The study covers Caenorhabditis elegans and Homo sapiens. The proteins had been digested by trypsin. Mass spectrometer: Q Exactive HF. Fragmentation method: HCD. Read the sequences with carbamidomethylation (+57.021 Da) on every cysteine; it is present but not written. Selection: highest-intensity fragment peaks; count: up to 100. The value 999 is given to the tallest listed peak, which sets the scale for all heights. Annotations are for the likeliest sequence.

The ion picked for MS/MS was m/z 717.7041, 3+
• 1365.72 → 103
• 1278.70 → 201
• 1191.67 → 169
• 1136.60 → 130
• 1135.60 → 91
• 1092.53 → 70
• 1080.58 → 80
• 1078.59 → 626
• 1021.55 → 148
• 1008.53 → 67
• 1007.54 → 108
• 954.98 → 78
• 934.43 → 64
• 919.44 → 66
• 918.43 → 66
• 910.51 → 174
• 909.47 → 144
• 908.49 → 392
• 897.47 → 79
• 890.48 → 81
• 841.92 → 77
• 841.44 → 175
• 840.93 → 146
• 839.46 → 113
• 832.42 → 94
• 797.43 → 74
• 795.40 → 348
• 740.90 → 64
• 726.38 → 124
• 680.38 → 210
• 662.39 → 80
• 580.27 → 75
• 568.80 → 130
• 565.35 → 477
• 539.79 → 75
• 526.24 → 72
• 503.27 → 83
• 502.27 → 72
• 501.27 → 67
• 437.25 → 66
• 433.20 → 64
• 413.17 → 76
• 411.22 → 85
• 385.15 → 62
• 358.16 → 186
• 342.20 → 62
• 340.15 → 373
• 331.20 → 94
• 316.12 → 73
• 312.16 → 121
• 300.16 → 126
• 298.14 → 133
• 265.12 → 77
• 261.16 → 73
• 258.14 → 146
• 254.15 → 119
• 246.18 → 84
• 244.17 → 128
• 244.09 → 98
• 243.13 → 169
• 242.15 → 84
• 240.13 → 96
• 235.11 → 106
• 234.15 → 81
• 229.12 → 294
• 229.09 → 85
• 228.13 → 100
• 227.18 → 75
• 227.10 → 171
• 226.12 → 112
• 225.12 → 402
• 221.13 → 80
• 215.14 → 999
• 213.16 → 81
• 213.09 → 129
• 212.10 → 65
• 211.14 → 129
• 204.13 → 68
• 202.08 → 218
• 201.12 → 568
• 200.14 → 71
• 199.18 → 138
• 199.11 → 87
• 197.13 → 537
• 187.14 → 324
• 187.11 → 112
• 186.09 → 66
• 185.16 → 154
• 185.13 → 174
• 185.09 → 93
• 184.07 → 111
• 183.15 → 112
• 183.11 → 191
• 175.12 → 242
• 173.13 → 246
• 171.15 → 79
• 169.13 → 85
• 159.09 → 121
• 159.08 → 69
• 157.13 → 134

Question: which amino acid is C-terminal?
K (lysine).

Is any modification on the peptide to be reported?
No, there is none to report.

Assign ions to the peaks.
215.14 = a2 | 225.12 = b2-H2O | 240.13 = SLG-H2O internal | 243.13 = b2 | 246.18 = y2 | 258.14 = SLG internal | 316.12 = SNN internal | 340.15 = b3-H2O | 342.20 = LDL internal | 358.16 = b3 | 539.79 = y9^2+ | 565.35 = y4 | 680.38 = y5 | 795.40 = y6 | 797.43 = y14^2+ | 832.42 = y15-NH3^2+ | 840.93 = y15^2+ | 890.48 = y7-H2O | 897.47 = y16^2+ | 908.49 = y7 | 954.98 = y17^2+ | 1021.55 = y8 | 1078.59 = y9 | 1191.67 = y10 | 1278.70 = y11 | 1365.72 = y12

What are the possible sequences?
ELDLSNNSSLGLLDDYRVK, probability 99%

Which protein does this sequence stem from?
Acidic leucine-rich nuclear phosphoprotein 32-related protein 2 (T19H12.2, O01615, Caenorhabditis elegans), residues 114 to 132.

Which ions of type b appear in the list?
b2 and b3.

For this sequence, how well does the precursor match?
By calculation the m/z is 717.7025, which means an error of +2.3 ppm.